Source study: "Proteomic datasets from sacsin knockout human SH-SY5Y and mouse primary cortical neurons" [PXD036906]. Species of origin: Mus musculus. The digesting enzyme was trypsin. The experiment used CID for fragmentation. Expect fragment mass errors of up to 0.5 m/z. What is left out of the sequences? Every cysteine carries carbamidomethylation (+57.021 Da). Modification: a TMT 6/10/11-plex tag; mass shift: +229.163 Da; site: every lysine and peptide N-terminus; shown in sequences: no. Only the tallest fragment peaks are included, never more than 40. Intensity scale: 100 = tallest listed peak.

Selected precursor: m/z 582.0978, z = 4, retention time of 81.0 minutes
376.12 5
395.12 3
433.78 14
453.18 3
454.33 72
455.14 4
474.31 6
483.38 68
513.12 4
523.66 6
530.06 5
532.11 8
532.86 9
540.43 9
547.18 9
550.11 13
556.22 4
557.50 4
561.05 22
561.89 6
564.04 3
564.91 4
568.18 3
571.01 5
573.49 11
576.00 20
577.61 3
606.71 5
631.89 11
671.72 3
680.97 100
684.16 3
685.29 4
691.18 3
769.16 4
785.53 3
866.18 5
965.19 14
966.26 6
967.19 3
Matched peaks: 376.12 y(1), 433.78 b(7)^2, 454.33 y(11)^3, 483.38 b(8)^2, 532.11 y(8)^2 or b(9)^2, 556.22 y(3)-H2O, 631.89 b(11)^2, 680.97 y(11)^2, 866.18 b(7), 965.19 b(8), 966.26 b(8) M+1
Call: NLPPSGAVPVTGTPPHVVK, probability 90%
Elemental formula: C101[13C]8H179N25[15N]2O28
Monoisotopic mass: 2324.3622 Da
Share of listed intensity explained: 63%
Species: Mus musculus
Precursor neutral mass: 2324.362 Da